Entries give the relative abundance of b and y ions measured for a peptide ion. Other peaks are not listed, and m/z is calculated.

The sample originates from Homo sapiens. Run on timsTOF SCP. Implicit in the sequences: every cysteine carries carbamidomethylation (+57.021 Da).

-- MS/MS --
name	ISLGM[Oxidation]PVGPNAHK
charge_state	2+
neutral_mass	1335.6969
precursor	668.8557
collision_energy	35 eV
(355.209 0.96) "y3"
(371.229 1.00) "b4"
(623.326 0.53) "y6"
(819.447 0.94) "y8"
(1136.588 0.33) "y11"

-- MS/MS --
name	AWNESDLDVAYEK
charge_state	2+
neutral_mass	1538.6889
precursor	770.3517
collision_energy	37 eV
(258.124 0.62) "b2"
(372.167 0.67) "b3"
(439.219 0.29) "y3"
(510.256 0.49) "y4"
(588.241 1.00) "b5"
(609.324 0.53) "y5"
(724.351 0.43) "y6"
(837.435 0.59) "y7"
(952.462 0.53) "y8"
(1039.494 0.72) "y9"
(1282.580 0.06) "y11"

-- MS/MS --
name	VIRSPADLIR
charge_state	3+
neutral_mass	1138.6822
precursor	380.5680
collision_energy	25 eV
(258.661 0.07) "y4(2+)"
(288.203 0.98) "y2"
(369.261 0.51) "b3"
(401.287 0.70) "y3"
(456.293 0.43) "b4"
(464.272 1.00) "y8(2+)"
(516.314 0.81) "y4"
(520.814 0.85) "y9(2+)"
(587.351 0.24) "y5"
(684.404 0.52) "y6"
(739.410 0.54) "b7"
(771.436 0.28) "y7"